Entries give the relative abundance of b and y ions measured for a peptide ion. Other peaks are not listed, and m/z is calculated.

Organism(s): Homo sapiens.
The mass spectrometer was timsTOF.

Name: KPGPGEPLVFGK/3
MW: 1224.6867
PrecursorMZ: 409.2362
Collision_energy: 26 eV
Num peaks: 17
204.134 35 y2
226.155 57 b2
283.176 53 b3
330.708 67 y6^2+
332.177 76 b7^2+
351.203 57 y3
380.229 34 b4
437.251 26 b5
438.253 34 b9^2+
450.271 43 y4
540.298 54 b11^2+
563.355 44 y5
566.293 100 b6
660.408 45 y6
663.346 67 b7
776.430 24 b8
943.525 24 y9

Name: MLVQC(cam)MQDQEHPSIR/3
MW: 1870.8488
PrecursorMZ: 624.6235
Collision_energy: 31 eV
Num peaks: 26
245.132 22 b2
288.203 10 y2
344.200 13 b3
375.235 12 y3
433.728 14 y7^2+
472.259 12 b4
472.288 100 y4
491.241 28 y8^2+
555.270 36 y9^2+
609.347 25 y5
620.791 28 y10^2+
632.289 7 b5
700.791 22 b11^2+
700.806 51 y11^2+
738.389 21 y6
749.318 16 b12^2+
763.330 10 b6
764.835 25 y12^2+
814.369 76 y13^2+
866.448 36 y7
870.911 5 y14^2+
981.475 14 y8
1006.415 5 b8
1109.533 7 y9
1240.574 5 y10
1400.604 5 y11

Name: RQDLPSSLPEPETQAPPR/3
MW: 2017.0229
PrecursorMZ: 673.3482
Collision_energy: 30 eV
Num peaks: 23
305.669 52 b5^2+
369.224 46 y3
400.194 47 b3
440.262 40 y4
448.235 58 y8^2+
449.243 59 b8^2+
513.278 37 b4
561.283 54 y10^2+
562.291 30 b10^2+
568.320 63 y5
617.825 100 y11^2+
669.368 15 y6
675.338 49 b12^2+
697.363 14 b6
725.862 61 b13^2+
784.395 25 b7
798.410 29 y7
825.410 44 b15^2+
895.463 37 y8
897.479 70 b8
1024.506 30 y9
1121.559 41 y10
1123.574 16 b10

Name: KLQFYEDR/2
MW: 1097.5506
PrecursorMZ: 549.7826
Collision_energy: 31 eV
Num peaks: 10
242.186 100 b2
290.146 51 y2
370.245 54 b3
419.188 60 y3
517.313 48 b4
582.252 77 y4
729.320 50 y5
857.379 79 y6
924.446 34 b7
970.463 62 y7

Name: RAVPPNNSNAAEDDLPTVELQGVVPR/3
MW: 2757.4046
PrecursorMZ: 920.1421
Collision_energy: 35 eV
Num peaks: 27
272.172 52 y2
327.214 40 b3
371.240 100 y3
511.262 39 b10^2+
527.330 49 y5
546.781 45 b11^2+
597.846 61 y11^2+
654.388 61 y12^2+
655.389 38 y6
726.329 49 b14^2+
768.473 28 y7
782.871 64 b15^2+
897.515 67 y8
931.456 42 b18^2+
995.977 34 b19^2+
996.584 40 y9
1005.511 61 y19^2+
1021.517 19 b10
1052.519 22 b20^2+
1092.554 32 b11
1116.548 44 b21^2+
1145.059 39 b22^2+
1194.593 55 b23^2+
1194.684 44 y11
1244.127 33 b24^2+
1451.651 27 b14
1564.735 27 b15

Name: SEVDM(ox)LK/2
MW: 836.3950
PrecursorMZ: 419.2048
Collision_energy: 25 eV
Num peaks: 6
260.197 40 y2
407.232 43 y3
522.259 51 y4
578.213 17 b5
621.328 100 y5
750.370 23 y6

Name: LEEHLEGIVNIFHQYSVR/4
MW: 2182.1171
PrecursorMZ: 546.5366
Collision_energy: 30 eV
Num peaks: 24
243.134 58 b2
361.219 75 y3
376.185 56 b6^2+
395.204 42 y6^2+
468.738 84 y7^2+
509.235 56 b4
524.283 58 y4
525.280 68 y8^2+
582.301 79 y9^2+
622.320 50 b5
631.836 59 y10^2+
652.341 83 y5
716.888 100 y12^2+
751.362 50 b6
781.410 41 y13^2+
789.400 65 y6
808.384 93 b7
837.952 65 y14^2+
921.468 56 b8
936.469 48 y7
1134.579 25 b10
1163.596 63 y9
1262.664 39 y10
1659.849 14 b14

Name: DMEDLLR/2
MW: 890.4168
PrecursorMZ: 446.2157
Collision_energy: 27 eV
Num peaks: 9
247.075 16 b2
288.203 13 y2
376.117 6 b3
401.287 22 y3
491.144 18 b4
516.314 28 y4
604.228 5 b5
645.357 100 y5
776.397 8 y6

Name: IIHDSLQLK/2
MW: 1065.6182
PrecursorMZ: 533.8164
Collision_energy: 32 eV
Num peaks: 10
260.197 43 y2
364.234 36 b3
388.255 29 y3
566.293 45 b5
588.372 18 y5
679.377 13 b6
703.398 100 y6
807.436 26 b7
840.457 77 y7
953.541 13 y8

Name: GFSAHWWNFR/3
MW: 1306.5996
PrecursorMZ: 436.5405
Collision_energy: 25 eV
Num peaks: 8
363.166 40 b4
436.230 38 y3
473.228 100 y6^2+
508.746 60 y7^2+
552.262 64 y8^2+
622.310 65 y4
808.389 62 y5
945.448 26 y6

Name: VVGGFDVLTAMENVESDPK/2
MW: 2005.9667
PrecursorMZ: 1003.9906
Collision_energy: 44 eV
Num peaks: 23
244.166 27 y2
313.187 58 b4
446.225 32 y4
575.267 36 y5
575.282 100 b6
674.336 26 y6
674.351 32 b7
787.435 58 b8
788.378 80 y7
888.483 40 b9
917.421 17 y8
959.520 26 b10
1048.462 16 y9
1090.560 36 b11
1119.499 56 y10
1219.603 18 b12
1220.546 21 y11
1333.630 22 y12
1333.646 17 b13
1432.699 12 y13
1432.714 39 b14
1547.726 39 y14
1648.789 21 b16

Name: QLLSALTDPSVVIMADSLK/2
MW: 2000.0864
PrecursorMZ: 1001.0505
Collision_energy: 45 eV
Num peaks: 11
355.234 100 b3
462.256 23 y4
513.303 29 b5
533.293 30 y5
626.387 53 b6
727.435 27 b7
777.417 16 y7
842.462 30 b8
876.486 36 y8
1159.639 38 y11
1274.666 32 y12

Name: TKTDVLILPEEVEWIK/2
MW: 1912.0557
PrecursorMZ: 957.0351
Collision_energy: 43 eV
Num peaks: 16
260.197 86 y2
446.276 36 y3
545.293 66 b5
575.319 20 y4
658.377 71 b6
674.387 69 y5
771.461 73 b7
803.430 100 y6
884.545 64 b8
981.598 23 b9
1029.525 39 y8
1142.609 41 y9
1239.683 23 b11
1255.693 34 y10
1368.777 18 y11
1582.873 21 y13

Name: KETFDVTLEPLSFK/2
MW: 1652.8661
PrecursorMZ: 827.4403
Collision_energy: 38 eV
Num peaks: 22
258.145 52 b2
294.181 51 y2
381.213 48 y3
494.297 37 y4
506.261 56 b4
591.350 100 y5
621.288 49 b5
720.356 88 b6
720.393 34 y6
821.404 52 b7
833.477 43 y7
934.488 27 b8
934.524 58 y8
1033.593 19 y9
1063.531 19 b9
1148.620 27 y10
1160.583 33 b10
1273.667 17 b11
1295.688 28 y11
1360.699 42 b12
1396.736 47 y12
1525.778 17 y13